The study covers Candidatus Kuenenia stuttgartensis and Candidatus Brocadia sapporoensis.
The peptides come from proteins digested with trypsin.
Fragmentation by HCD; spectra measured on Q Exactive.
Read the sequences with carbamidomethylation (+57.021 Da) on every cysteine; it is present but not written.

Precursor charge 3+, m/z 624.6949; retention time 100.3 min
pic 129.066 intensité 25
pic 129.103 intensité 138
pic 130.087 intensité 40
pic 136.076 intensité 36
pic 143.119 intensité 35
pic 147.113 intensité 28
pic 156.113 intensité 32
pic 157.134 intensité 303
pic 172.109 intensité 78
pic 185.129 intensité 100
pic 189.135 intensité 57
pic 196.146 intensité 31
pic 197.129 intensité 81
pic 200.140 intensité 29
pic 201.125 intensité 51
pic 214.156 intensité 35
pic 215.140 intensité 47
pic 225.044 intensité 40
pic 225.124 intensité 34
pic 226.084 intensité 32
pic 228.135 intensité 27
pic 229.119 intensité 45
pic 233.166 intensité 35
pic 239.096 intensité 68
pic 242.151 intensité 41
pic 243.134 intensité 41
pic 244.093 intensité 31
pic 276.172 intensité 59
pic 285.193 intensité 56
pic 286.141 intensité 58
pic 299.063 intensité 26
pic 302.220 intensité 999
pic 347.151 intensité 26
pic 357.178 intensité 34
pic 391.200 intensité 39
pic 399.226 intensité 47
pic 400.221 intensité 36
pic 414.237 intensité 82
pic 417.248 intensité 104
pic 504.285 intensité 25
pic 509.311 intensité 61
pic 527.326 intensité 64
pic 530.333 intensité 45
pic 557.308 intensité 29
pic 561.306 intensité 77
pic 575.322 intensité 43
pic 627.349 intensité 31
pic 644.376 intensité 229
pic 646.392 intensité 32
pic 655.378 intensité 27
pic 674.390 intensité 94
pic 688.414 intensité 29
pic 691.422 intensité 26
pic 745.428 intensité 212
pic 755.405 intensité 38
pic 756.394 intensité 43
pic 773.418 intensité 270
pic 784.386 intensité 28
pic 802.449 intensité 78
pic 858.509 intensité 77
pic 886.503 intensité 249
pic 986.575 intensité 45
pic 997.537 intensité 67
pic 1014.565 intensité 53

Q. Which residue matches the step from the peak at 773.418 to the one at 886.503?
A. Peak-to-peak difference 113.085; matches leucine or isoleucine (L/I), residue mass 113.084.

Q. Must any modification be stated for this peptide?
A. Yes, modified as follows: methylation on R16.

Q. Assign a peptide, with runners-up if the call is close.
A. AIFKDLGIQLENIDIR(me)
Confidence: 0.90
Other contenders: n/a

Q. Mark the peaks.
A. y2 302.220 | a2 157.134 | y6 773.418 | y7 886.503 | y5 644.376 | b7 745.428 | y3 417.248 | b2 185.129 | KDLG internal 414.237 | y1-NH3 172.109 | b8 858.509 | y8-NH3 997.537 | FK internal 276.172 | DLG internal 286.141 | y1 189.135 | y2-NH3 285.193 | y8 1014.565 | DL-CO internal 201.125 | LE-CO internal 215.140 | DLGI internal 399.226 | y4 530.333 | DL internal 229.119 | b9 986.575 | b5 575.322 | y6-NH3 756.394 | LE internal 243.134 | IQ internal 242.151 | FKD internal 391.200 | y6-H2O 755.405 | y3-NH3 400.221 | IQ-CO internal 214.156 | LE-H2O internal 225.124 | LEN internal 357.178 | EN-H2O internal 226.084 | EN internal 244.093 | y5-NH3 627.349 | b5-H2O 557.308 | NI-CO internal 200.140 | NI internal 228.135 | IFKD internal 504.285